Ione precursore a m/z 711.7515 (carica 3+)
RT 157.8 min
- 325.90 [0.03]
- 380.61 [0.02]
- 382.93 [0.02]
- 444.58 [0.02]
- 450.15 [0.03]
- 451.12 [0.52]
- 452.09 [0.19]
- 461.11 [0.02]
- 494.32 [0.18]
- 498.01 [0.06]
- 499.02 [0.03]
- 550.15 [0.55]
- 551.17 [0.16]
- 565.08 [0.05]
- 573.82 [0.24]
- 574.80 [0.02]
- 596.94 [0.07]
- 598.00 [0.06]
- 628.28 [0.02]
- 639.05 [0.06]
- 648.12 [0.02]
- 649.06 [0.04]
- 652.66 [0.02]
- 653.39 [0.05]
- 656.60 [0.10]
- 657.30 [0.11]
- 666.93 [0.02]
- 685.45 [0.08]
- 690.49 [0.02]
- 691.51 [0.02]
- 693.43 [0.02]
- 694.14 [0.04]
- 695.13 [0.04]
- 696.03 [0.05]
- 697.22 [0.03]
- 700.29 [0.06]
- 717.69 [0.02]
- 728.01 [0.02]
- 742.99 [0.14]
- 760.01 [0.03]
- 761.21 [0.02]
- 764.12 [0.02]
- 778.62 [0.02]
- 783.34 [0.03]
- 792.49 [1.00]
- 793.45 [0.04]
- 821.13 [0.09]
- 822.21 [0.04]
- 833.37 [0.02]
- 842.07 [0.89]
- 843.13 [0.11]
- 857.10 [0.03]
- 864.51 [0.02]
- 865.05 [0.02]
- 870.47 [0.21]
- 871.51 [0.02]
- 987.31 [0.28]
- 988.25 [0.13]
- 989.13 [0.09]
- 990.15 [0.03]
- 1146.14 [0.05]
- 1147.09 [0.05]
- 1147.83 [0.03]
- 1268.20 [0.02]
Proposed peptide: (+304.21)-QIDVQVPEVGDVVK(+304.21)
ID confidence: high
Lower-ranked matches: -
Modified residues: a TMTpro tag on the N-terminus and a TMTpro tag on K14; Chemical formula: C83[13C]14H163N19[15N]4O29; Theoretical neutral mass: 2132.2338 Da; Mass error: -0.5 ppm; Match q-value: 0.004; Observed mass: 2132.233 Da
Ion assignments:
b12²⁺	792.49
b13²⁺	842.07
y2	550.15
y1	451.12
b6	987.31
y8²⁺	573.82
b5-H2O	870.47
y1 isotope	452.09
b6²⁺	494.32
y2 isotope	551.17
b11²⁺	742.99
b6 isotope	988.25
b9²⁺	657.30
y5	821.13
y5 isotope	822.21
b5-H2O isotope	871.51

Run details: organism=Bacillus phage SPO1. Conditions of this sample: material: phage-infected cell lysate; extract: soluble protein after heat treatment (PISA); multiplexed conditions: buffer control, 3′3′-cGAMP 200 µM, 3′3′-cGG 200 µM; heat gradient 48–58 °C. Proteolysis: trypsin. The peptide ions were fragmented by CID; the mass spectrometer was Orbitrap Eclipse. The fragment scans are low resolution (about ±0.5 m/z).